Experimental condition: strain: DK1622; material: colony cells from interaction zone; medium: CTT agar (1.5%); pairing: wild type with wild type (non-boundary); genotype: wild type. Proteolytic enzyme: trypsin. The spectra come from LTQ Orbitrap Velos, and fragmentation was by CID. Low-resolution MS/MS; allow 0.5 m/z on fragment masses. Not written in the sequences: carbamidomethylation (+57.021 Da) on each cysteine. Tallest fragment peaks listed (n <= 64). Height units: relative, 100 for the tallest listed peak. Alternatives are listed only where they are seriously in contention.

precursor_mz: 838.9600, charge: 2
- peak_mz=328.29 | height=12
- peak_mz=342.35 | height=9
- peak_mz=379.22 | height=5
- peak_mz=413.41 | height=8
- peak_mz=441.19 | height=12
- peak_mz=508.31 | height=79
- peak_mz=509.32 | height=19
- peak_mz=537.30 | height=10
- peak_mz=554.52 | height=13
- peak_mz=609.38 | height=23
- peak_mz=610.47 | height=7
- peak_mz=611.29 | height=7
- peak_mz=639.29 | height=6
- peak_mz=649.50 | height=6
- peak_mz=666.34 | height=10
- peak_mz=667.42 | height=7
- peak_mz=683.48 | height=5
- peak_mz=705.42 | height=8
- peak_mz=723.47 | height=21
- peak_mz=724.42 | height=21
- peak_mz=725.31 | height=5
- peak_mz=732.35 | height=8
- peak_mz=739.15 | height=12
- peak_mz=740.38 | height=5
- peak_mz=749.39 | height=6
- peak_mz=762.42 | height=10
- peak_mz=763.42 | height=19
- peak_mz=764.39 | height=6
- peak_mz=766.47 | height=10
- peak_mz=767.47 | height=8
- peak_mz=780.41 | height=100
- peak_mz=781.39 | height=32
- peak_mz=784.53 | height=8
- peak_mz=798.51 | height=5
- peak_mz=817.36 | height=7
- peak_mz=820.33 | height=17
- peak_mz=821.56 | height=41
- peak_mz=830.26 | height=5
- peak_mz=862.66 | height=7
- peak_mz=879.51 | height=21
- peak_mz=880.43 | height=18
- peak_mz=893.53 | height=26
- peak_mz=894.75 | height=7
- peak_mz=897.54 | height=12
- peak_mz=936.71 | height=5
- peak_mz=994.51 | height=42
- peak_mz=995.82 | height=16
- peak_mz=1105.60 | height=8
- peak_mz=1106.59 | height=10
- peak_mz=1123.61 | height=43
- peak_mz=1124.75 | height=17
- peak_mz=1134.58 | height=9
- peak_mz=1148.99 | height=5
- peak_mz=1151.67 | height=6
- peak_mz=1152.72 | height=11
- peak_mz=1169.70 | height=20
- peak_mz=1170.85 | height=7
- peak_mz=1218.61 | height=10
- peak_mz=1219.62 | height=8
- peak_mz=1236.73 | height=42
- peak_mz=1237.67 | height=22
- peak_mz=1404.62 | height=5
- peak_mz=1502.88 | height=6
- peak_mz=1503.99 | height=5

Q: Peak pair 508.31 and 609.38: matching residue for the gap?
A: Spacing 101.07 -> threonine (T), residue mass 101.05.

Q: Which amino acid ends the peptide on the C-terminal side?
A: It is arginine (R).

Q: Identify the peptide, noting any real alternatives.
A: VNNILETIGNTPHVR (prob. 0.99)

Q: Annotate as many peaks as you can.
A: b3 at 328.29; a4 at 413.41; b4 at 441.19; y4 at 508.31; y4 M+1 at 509.32; b5-NH3 at 537.30; b5 at 554.52; y5 at 609.38; y5 M+1 at 610.47; b6-NH3 at 666.34; b6 at 683.48; y6-H2O at 705.42; y6 at 723.47; y13++ at 732.35; y7-H2O at 762.42; y7-NH3 at 763.42; y7-NH3 M+1 at 764.39; b7-H2O at 766.47; y7 at 780.41; y7 M+1 at 781.39; b7 at 784.53; b8-H2O at 879.51; y8 at 893.53; b8 at 897.54; y9 at 994.51; y10-H2O at 1105.60; y10-NH3 at 1106.59; y10 at 1123.61; y10 M+1 at 1124.75; b11-H2O at 1151.67; b11-NH3 at 1152.72; b11 at 1169.70; b11 M+1 at 1170.85; y11-H2O at 1218.61; y11-H2O M+1 at 1219.62; y11 at 1236.73; y11 M+1 at 1237.67; b14 at 1502.88; b14 M+1 at 1503.99